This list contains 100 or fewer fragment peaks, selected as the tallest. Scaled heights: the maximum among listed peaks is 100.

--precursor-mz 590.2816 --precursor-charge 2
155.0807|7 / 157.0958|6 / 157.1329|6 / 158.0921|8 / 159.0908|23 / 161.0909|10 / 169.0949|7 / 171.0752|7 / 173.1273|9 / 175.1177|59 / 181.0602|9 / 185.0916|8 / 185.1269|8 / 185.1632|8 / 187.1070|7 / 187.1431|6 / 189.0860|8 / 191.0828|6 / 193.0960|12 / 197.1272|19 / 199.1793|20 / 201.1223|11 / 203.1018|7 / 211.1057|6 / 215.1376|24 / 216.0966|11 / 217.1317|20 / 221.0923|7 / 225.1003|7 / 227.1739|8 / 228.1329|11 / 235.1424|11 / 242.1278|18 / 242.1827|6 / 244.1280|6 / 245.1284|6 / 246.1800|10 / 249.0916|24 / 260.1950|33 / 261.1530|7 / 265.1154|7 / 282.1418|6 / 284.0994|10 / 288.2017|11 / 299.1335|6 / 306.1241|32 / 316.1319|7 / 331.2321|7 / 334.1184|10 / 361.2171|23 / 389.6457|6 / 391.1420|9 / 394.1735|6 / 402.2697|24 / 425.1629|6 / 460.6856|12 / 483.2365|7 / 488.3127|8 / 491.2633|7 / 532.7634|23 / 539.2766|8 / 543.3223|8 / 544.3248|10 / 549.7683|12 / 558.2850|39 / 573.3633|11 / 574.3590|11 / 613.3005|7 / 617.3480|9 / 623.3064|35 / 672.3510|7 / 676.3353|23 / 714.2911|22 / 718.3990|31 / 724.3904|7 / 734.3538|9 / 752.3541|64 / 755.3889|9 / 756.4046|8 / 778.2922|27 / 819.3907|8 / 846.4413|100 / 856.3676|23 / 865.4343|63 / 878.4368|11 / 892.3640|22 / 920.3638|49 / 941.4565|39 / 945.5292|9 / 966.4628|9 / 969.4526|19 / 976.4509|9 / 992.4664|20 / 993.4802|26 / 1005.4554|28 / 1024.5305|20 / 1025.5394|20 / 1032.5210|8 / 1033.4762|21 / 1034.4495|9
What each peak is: 159.0908 = W immonium, 242.1827 = y2-H2O, 260.1950 = y2, 306.1241 = a2, 331.2321 = y3, 334.1184 = b2, 389.6457 = b6(2+), 391.1420 = b3, 402.2697 = y4, 425.1629 = b7(2+), 460.6856 = b8(2+), 539.2766 = y5, 558.2850 = precursor-CH4SO(2+), 676.3353 = y6, 714.2911 = b6-CH4SO, 778.2922 = b6, 846.4413 = y8, 856.3676 = b8-CH4SO, 892.3640 = a8, 920.3638 = b8, 969.4526 = b9-CH4SO, 1032.5210 = y9
Top hit: M(ox)WGLHDAAIK, carrying a sodium ion in place of a proton (+21.982 Da) at an undetermined site (confidence 0.85)
Precursor neutral mass: 1178.549 Da

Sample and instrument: Digest: trypsin. For these measurements the instrument was Q Exactive.